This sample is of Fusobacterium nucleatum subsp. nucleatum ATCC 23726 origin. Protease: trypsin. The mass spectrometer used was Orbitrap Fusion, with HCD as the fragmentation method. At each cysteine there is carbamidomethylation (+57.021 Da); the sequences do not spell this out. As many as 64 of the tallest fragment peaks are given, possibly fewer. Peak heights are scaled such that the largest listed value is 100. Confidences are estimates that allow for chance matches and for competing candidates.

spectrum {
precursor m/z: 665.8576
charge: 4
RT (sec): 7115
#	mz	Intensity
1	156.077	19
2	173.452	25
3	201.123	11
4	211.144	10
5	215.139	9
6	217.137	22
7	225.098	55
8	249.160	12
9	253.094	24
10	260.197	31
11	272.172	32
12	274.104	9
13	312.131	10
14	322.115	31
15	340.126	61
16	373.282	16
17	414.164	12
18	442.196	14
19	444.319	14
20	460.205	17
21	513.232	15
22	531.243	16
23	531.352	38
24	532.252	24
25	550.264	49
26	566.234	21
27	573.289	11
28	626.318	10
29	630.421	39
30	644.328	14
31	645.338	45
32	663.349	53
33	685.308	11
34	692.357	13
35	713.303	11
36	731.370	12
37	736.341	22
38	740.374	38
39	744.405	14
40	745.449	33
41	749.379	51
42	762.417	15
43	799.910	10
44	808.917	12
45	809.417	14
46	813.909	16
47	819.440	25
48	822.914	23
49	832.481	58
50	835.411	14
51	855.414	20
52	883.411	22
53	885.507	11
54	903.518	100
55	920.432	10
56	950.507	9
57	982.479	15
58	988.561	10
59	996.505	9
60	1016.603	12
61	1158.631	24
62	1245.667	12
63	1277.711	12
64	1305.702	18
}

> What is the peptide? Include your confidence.
1) N(deam)HSPLIVGLGEHQNFIASDVSAILK | 0.99

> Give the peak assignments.
260.197 = y2 +LK | 373.282 = y3 +I | 444.319 = y4 +A | 531.352 = y5 +S | 630.421 = y6 +V | 745.449 = y7 +D | 832.481 = y8 +S | 903.518 = y9 +A | 1016.603 = y10 +I | 1277.711 = y12 +NF | 253.094 = b2 +N(deam)H | 340.126 = b3 +S | 550.264 = b5 +PL | 663.349 = b6 +I | 762.417 = b7 +V | 819.440 = b8 +G | 692.357 = b13++ | 749.379 = b14++ +N | 822.914 = b15++ +F | 885.507 = y9-H2O | 322.115 = b3-H2O | 532.252 = b5-H2O | 645.338 = b6-H2O | 744.405 = b7-H2O | 740.374 = b14-H2O++ | 813.909 = b15-H2O++ | 225.098 = a2 | 312.131 = a3 | 211.144 = internal PL | 274.104 = internal ASD

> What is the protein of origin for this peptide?
Glutamine--fructose-6-phosphate aminotransferase [isomerizing] (glmS, Q8RG65), residues 175 to 199.

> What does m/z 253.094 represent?
m/z 253.094 is assigned as b2, that is, the first 2 residues (NH), charge 1+.